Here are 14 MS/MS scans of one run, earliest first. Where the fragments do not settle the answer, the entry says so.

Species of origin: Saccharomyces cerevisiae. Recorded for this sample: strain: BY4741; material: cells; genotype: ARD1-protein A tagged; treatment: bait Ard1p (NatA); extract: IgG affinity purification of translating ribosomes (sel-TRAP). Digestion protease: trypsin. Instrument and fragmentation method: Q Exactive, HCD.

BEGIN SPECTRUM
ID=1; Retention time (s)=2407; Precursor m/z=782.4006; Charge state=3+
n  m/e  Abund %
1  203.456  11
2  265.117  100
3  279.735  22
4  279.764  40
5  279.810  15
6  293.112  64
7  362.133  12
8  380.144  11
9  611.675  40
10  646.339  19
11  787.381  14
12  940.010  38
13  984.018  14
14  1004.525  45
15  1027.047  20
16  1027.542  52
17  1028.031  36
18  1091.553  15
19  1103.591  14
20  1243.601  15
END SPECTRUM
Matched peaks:
* 646.34 = y6+
* 1004.53 = y9+ +TEK
* 1103.59 = y10+ +V
* 940.01 = y17++
* 1027.05 = y19++ +SS
* 1091.55 = y20++ +E
* 293.11 = b2+ +YE
* 380.14 = b3+ +S
* 362.13 = b3-H2O+
* 265.12 = a2+
Peptide: YESSPSHIELVVTEKEEAVAK
P(correct): 0.90
Next best: -
Mods: none; Elemental formula: C103H165N25O37; Matched intensity: 57%; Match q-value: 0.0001

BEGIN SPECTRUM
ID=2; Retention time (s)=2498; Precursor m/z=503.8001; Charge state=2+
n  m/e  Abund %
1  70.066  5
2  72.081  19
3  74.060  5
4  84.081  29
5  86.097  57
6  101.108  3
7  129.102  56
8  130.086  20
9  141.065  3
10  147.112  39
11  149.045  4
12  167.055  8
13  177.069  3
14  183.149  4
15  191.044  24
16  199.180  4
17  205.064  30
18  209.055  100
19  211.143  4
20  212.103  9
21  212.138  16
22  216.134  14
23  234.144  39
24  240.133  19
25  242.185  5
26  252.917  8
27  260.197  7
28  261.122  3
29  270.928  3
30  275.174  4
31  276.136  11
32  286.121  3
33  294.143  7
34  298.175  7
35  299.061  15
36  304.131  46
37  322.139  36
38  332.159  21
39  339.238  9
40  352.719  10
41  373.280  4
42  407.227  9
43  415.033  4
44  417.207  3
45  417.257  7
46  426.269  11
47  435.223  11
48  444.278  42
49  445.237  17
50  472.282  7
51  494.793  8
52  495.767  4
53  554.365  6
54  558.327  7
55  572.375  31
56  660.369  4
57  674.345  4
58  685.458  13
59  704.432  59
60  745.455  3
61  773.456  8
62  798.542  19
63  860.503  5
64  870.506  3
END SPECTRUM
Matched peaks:
* 147.11 = y1+ +K
* 260.20 = y2+ +I
* 660.37 = b6+
* 860.50 = b8+ +SI
* 129.10 = y1-H2O+
* 130.09 = y1-NH3+
* 242.19 = y2-H2O+
* 101.11 = a1+
* 494.79 = precursor-H2O++
* 84.08 = K-NH3 immonium
* 86.10 = L/I immonium
Peptide: KAFLEASIK
P(correct): 0.55
Next best: -

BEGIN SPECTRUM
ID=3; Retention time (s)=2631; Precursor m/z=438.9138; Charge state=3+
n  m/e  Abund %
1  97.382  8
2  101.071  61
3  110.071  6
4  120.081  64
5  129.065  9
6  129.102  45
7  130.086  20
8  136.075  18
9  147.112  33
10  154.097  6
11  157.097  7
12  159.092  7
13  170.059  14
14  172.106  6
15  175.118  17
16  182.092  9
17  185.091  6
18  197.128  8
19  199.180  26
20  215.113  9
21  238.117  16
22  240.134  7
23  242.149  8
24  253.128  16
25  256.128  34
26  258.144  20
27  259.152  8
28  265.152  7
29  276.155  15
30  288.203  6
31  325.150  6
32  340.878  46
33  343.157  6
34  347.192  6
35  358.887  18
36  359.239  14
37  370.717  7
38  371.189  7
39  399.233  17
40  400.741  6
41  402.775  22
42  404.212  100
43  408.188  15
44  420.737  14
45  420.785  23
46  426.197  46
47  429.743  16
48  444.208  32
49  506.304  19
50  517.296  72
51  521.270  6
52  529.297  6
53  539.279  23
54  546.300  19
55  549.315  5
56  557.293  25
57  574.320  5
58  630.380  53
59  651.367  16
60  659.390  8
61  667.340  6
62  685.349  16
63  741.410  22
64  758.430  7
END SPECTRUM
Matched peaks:
* 147.11 = y1+ +K
* 276.16 = y2+ +E
* 347.19 = y3+ +A
* 404.21 = y4+ +G
* 517.30 = y5+ +L
* 259.15 = y5++
* 630.38 = y6+ +I
* 758.43 = y7+ +Q
* 185.09 = b2+ +SP
* 256.13 = b3+ +A
* 343.16 = b4+ +S
* 444.21 = b5+ +T
* 557.29 = b6+ +I
* 685.35 = b7+ +Q
* 129.10 = y1-H2O+
* 130.09 = y1-NH3+
* 258.14 = y2-H2O+
* 741.41 = y7-NH3+
* 370.72 = y7-H2O++
* 238.12 = b3-H2O+
* 325.15 = b4-H2O+
* 426.20 = b5-H2O+
* 539.28 = b6-H2O+
* 667.34 = b7-H2O+
* 157.10 = a2+
* 529.30 = a6+
* 129.07 = int(GA)
* 242.15 = int(IQ)
* 371.19 = int(LGAE)
* 101.07 = Q immonium
Peptide: SPASTIQILGAEK
P(correct): 0.99
Next best: -
Mods: none; Elemental formula: C57H99N15O20; Matched intensity: 59%; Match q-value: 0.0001

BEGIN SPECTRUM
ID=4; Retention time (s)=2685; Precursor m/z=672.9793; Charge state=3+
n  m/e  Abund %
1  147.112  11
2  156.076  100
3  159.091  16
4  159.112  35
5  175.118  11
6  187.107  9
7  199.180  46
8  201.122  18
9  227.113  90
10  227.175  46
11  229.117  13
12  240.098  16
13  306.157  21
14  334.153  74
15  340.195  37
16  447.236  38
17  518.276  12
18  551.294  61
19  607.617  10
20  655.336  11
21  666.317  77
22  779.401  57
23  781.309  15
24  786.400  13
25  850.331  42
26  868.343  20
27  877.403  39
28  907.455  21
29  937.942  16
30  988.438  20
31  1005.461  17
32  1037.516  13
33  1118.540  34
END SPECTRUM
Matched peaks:
* 175.12 = y1+ +R
* 551.29 = y5+
* 666.32 = y6+ +D
* 779.40 = y7+ +L
* 907.46 = y8+ +Q
* 781.31 = b7+
* 868.34 = b8+ +S
* 850.33 = b8-H2O+
Peptide: GHENEDVSLEQLDGGYVR
P(correct): 0.90
Next best: -
Mods: none; Elemental formula: C84H129N25O33; Matched intensity: 29%; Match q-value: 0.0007

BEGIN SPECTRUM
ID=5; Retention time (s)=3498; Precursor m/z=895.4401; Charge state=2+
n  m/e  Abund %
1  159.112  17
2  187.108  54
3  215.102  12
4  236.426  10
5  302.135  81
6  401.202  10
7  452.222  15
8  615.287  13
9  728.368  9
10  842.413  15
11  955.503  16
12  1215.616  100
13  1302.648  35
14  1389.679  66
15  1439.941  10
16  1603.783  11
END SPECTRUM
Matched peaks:
* 452.22 = y3+ +YNR
* 615.29 = y4+ +Y
* 728.37 = y5+ +L
* 842.41 = y6+ +N
* 955.50 = y7+ +I
* 1215.62 = y9+ +PY
* 1302.65 = y10+ +S
* 1389.68 = y11+ +S
* 1603.78 = y13+ +DV
* 187.11 = b2+ +SV
* 302.14 = b3+ +D
* 401.20 = b4+ +V
* 159.11 = a2+
* 215.10 = int(VD)
Peptide: SVDVSSPYINLYYNR
P(correct): 0.99
Next best: -
Mods: none; Elemental formula: C81H120N20O26; Matched intensity: 96%; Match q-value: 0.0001

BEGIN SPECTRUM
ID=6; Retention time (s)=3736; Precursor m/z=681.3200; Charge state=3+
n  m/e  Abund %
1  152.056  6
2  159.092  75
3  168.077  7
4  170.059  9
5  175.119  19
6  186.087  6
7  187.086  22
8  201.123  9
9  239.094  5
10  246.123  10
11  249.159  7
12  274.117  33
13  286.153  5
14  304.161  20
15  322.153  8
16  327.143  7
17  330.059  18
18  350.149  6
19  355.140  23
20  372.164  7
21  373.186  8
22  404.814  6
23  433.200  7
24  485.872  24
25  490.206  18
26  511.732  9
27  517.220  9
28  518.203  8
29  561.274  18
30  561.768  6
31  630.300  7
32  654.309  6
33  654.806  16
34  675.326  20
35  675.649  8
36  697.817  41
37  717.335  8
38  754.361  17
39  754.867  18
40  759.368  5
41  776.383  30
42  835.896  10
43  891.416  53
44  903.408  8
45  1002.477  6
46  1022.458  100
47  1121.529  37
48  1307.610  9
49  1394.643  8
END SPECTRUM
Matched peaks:
* 175.12 = y1+ +R
* 304.16 = y2+ +E
* 433.20 = y3+ +E
* 776.38 = y6+ +TNK
* 891.42 = y7+ +D
* 1022.46 = y8+ +M
* 511.73 = y8++
* 1121.53 = y9+ +V
* 561.27 = y9++
* 1307.61 = y10+ +W
* 654.31 = y10++
* 1394.64 = y11+ +S
* 697.82 = y11++
* 754.36 = y12++ +L
* 835.90 = y13++ +Y
* 186.09 = b2+ +QG
* 372.16 = b3+ +W
* 286.15 = y2-H2O+
* 759.37 = y6-NH3+
* 168.08 = b2-H2O+
* 355.14 = b3-NH3+
* 517.22 = b4-H2O+
* 518.20 = b4-NH3+
* 630.30 = b5-H2O+
* 717.34 = b6-H2O+
* 903.41 = b7-H2O+
* 1002.48 = b8-H2O+
* 675.33 = precursor-H2O+++
* 675.65 = precursor-NH3+++
* 201.12 = int(LS)
* 246.12 = int(SW-CO)
* 274.12 = int(SW)
* 322.15 = int(WY-CO)
* 350.15 = int(WY)
* 373.19 = int(SWV)
* 159.09 = W immonium
* 754.87 = y12++ isotope
Peptide: QGWYLSWVMDTNKEER
P(correct): 0.99
Next best: -
Mods: none; Elemental formula: C91H132N24O28S; Matched intensity: 83%; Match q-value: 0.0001

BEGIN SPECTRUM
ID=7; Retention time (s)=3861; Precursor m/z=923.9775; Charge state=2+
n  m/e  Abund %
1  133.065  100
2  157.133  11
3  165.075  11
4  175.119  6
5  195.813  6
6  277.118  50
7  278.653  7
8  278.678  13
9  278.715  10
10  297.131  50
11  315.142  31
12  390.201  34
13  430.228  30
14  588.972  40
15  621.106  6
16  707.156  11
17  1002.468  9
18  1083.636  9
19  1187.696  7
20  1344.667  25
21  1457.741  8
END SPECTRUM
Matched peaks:
* 430.23 = y4+
* 1002.47 = y9+
* 1344.67 = y12+ +TQL
* 1457.74 = y13+ +I
* 277.12 = b2+ +FE
* 390.20 = b3+ +L
Peptide: FELITQLNEDITPADK
P(correct): 0.90
Next best: -
Mods: none; Elemental formula: C82H131N19O29; Matched intensity: 33%; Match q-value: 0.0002

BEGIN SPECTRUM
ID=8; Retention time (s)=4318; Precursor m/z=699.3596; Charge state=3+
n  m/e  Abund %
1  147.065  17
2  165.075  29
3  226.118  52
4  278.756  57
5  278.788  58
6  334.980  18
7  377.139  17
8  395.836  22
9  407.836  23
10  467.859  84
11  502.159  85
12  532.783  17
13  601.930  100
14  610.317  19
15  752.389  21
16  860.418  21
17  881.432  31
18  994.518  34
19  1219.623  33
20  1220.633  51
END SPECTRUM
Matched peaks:
* 226.12 = y3++ +FER
* 752.39 = y6+ +TSL
* 881.43 = y7+ +E
* 994.52 = y8+ +L
* 1219.62 = y10+ +PQ
* 610.32 = y10++
* 860.42 = b8-NH3+
Peptide: QLSSFSNIPQLETSLFER
P(correct): 0.90
Next best: -
Mods: none; Elemental formula: C93H146N24O31; Matched intensity: 27%; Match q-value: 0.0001

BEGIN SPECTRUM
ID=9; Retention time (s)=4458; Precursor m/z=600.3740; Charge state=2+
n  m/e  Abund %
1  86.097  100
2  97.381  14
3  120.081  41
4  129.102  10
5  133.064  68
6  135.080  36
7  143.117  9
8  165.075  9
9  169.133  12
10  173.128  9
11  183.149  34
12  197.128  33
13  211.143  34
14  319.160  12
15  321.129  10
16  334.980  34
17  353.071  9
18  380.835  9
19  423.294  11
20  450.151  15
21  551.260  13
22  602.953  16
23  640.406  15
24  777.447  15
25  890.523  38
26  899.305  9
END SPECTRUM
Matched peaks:
* 319.16 = y3+ +GDK
* 777.45 = y7+
* 890.52 = y8+ +L
* 197.13 = b2+ +VP
* 423.29 = b4+ +IL
* 129.10 = y1-H2O+
* 169.13 = a2+
* 183.15 = int(PI-CO)
* 211.14 = int(PI)
* 86.10 = L/I immonium
* 120.08 = F immonium
Peptide: VPILVFLVGDK
P(correct): 0.90
Next best: -
Mods: none; Elemental formula: C59H98N12O14; Matched intensity: 55%; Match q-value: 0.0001

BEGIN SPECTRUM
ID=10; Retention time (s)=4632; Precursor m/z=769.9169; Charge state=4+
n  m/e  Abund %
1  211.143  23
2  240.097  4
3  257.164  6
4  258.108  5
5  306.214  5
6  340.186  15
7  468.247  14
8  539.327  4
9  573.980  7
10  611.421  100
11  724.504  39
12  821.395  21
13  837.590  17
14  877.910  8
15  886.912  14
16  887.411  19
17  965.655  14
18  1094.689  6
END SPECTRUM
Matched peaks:
* 611.42 = y5+
* 306.21 = y5++
* 724.50 = y6+ +I
* 837.59 = y7+ +L
* 965.66 = y8+ +Q
* 1094.69 = y9+ +E
* 821.40 = b15++
* 886.91 = b16++ +M
* 877.91 = b16-H2O++
* 211.14 = int(PL)
* 240.10 = int(EQ-H2O)
* 258.11 = int(EQ)
* 340.19 = int(PLE)
* 468.25 = int(PLEQ)
* 887.41 = b16++ isotope
Peptide: NKDSLVSNPHEIYGSMPLEQLIPIILR
P(correct): 0.90
Next best: -
Mods: none; Elemental formula: C138H226N36O41S; Matched intensity: 95%; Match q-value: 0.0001

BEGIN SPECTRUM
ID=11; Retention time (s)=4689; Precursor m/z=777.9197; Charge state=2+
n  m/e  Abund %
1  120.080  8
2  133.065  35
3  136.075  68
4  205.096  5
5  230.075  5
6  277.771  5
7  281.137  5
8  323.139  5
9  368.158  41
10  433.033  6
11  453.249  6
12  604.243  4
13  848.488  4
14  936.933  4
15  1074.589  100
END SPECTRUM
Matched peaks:
* 848.49 = y7+
* 1074.59 = y9+ +PE
* 205.10 = b2+ +FG
* 368.16 = b3+ +Y
* 120.08 = F immonium
* 136.08 = Y immonium
Peptide: FGYIPESFVNLLR
P(correct): 0.90
Next best: -
Mods: none; Elemental formula: C75H111N17O19; Matched intensity: 75%; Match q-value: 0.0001

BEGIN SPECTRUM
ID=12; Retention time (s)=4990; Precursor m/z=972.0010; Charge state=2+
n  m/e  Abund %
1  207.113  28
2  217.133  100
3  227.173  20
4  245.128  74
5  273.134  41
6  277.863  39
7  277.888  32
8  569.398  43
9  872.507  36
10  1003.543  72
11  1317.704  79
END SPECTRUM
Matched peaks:
* 569.40 = y5+
* 872.51 = y8+ +SSE
* 1003.54 = y9+ +M
* 1317.70 = y12+ +SNL
* 207.11 = a2+
* 217.13 = int(FP-CO)
* 227.17 = int(LL)
* 245.13 = int(FP)
Peptide: SFPFFSNLMSSEPVLLK
P(correct): 0.90
Next best: -
Mods: none; Elemental formula: C92H139N19O25S; Matched intensity: 80%; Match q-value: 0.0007

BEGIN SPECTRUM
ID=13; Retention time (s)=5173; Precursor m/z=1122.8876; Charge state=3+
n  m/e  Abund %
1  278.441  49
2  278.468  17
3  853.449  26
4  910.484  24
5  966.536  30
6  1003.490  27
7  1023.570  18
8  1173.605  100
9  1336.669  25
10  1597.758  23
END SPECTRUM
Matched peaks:
* 1003.49 = y9+
* 1173.61 = y11+ +GL
* 1336.67 = y12+ +Y
* 1597.76 = y15+ +GGF
* 853.45 = b7+
* 966.54 = b8+ +I
Peptide: LNWKPVDIPDTLDDFGGFYGLEEIDGVDVK
P(correct): 0.60
Next best: -

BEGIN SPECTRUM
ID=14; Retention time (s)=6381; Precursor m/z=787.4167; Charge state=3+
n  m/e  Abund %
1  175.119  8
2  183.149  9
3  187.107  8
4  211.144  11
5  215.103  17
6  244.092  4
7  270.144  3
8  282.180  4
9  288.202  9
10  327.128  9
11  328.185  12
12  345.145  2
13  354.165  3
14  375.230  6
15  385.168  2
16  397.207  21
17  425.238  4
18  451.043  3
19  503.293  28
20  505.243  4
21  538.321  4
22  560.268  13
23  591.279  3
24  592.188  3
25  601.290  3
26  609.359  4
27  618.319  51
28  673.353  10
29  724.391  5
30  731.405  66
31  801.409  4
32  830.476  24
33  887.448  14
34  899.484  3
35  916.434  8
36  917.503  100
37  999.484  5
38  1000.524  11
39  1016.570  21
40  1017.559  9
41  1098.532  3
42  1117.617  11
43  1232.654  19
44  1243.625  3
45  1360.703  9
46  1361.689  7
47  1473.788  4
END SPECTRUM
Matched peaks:
* 175.12 = y1+ +R
* 288.20 = y2+ +L
* 375.23 = y3+ +S
* 503.29 = y4+ +Q
* 618.32 = y5+ +D
* 731.41 = y6+ +L
* 830.48 = y7+ +V
* 917.50 = y8+ +S
* 1016.57 = y9+ +V
* 1117.62 = y10+ +T
* 1232.65 = y11+ +D
* 1360.70 = y12+ +Q
* 1473.79 = y13+ +I
* 215.10 = b2+ +VD
* 328.19 = b3+ +L
* 425.24 = b4+ +P
* 538.32 = b5+ +I
* 609.36 = b6+ +A
* 724.39 = b7+ +D
* 887.45 = b8+ +Y
* 1000.52 = b9+ +I
* 1243.63 = b11+ +QD
* 601.29 = y5-NH3+
* 899.48 = y8-H2O+
* 187.11 = a2+
* 183.15 = int(LP-CO)
* 211.14 = int(LP)
* 244.09 = int(QD)
* 282.18 = int(PIA)
* 397.21 = int(PIAD)
* 560.27 = int(PIADY)
* 673.35 = int(PIADYI)
Peptide: VDLPIADYIQDTVSVLDQSLR
P(correct): 0.99
Next best: -
Mods: none; Elemental formula: C104H170N26O36; Matched intensity: 89%; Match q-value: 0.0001